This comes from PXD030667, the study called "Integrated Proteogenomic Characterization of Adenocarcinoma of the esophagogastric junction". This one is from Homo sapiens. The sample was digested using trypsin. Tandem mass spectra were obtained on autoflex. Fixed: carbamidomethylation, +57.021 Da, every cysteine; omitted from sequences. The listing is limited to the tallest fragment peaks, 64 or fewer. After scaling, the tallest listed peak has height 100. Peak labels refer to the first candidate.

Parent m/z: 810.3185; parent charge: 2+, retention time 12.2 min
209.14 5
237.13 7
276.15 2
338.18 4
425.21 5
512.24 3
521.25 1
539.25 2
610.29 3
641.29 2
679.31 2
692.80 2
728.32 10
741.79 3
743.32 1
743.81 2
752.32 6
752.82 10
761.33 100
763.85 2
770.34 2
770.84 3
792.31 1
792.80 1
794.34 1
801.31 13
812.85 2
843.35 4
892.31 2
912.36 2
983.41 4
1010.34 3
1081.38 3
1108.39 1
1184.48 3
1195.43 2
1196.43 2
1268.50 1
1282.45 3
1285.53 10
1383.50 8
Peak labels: y4 at 512.24, y5 at 641.29, y6 at 728.32, y7 at 843.35, y8 at 1010.34, y9 at 1081.38, y12 at 1383.50, y13 2+ at 741.79, b2 at 237.13, b3 at 338.18, b4 at 425.21, b5 at 539.25, b6 at 610.29, b8 at 892.31, b10 at 1108.39, b11 at 1195.43, b12 at 1282.45, y8-H3PO4 at 912.36, y9-H3PO4 at 983.41, y12-H3PO4 at 1285.53, y13-H3PO4 2+ at 692.80, b5-H2O at 521.25, b7-H3PO4 at 679.31, b8-H3PO4 at 794.34, b12-H3PO4 at 1184.48, a2 at 209.14, parent-H3PO4 2+ at 761.33, parent-H2O 2+ at 801.31, b11 13C at 1196.43
Likeliest peptide: HVTSNAS(ph)DSESSYR (99%)
Elemental formula: C61H95N20O30P
Calculated mass: 1618.6261 Da
Mass error: -2.2 ppm
Matched intensity: 86%
Backbone bonds with an ion: 12 of 13
From protein: Disks large homolog 1 (DLG1, Q12959)
Position in protein: 681-694
Observed mass: 1618.622 Da
Order not shown by the fragments: Y13-R14